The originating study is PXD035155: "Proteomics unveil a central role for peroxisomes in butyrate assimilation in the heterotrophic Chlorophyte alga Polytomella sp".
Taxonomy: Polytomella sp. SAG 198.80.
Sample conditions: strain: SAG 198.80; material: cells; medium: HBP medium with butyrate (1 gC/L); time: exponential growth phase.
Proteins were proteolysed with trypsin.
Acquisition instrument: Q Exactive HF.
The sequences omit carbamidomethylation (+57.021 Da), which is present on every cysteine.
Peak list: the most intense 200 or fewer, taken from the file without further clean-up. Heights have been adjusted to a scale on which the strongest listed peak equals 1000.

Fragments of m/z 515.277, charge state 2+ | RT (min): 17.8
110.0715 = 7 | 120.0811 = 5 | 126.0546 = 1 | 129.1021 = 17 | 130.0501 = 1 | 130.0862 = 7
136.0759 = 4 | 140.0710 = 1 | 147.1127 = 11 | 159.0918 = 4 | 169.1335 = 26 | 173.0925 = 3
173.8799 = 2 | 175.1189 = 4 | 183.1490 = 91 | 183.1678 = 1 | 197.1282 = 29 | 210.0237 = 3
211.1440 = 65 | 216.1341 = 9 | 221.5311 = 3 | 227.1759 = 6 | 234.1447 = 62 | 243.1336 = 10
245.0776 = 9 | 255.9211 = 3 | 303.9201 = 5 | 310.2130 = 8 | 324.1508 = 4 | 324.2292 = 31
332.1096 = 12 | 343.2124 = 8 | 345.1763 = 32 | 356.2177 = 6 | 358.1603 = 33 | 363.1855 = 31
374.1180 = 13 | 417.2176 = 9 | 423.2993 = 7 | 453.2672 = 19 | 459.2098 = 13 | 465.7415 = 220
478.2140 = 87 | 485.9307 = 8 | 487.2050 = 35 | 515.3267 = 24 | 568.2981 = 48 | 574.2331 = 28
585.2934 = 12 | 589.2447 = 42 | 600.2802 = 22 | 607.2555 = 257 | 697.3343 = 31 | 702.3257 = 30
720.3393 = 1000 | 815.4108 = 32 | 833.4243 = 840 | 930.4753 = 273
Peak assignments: 720.3393 is y6, 833.4243 is y7, 930.4753 is y8, 607.2555 is y5, 465.7415 is y8++, 183.1490 is internal PL-CO, 478.2140 is y4, 211.1440 is internal PL, 234.1447 is y2, 568.2981 is internal PLLED, 589.2447 is y5-H2O, 487.2050 is internal LEDE, 358.1603 is internal LED, 345.1763 is y3-H2O, 815.4108 is y7-H2O, 363.1855 is y3, 324.2292 is internal PLL, 697.3343 is internal PLLEDE, 702.3257 is y6-H2O, 197.1282 is b2, 169.1335 is a2, 453.2672 is internal PLLE, 129.1021 is y1-H2O, 374.1180 is internal EDE, 332.1096 is internal DES, 147.1127 is y1, 243.1336 is internal LE, 245.0776 is internal ED, 417.2176 is y7++, 216.1341 is y2-H2O, 310.2130 is b3, 130.0862 is y1-NH3, 423.2993 is b4, 227.1759 is internal LL, 356.2177 is internal LLE
Candidate: VPLLEDESK 0.99
Mods: none
Molecular formula: C45H76N10O17
Intensity explained: 95%
Backbone bonds with an ion: 8 of 8
Measured neutral mass: 1028.539 Da
Residues the ladder does not order: none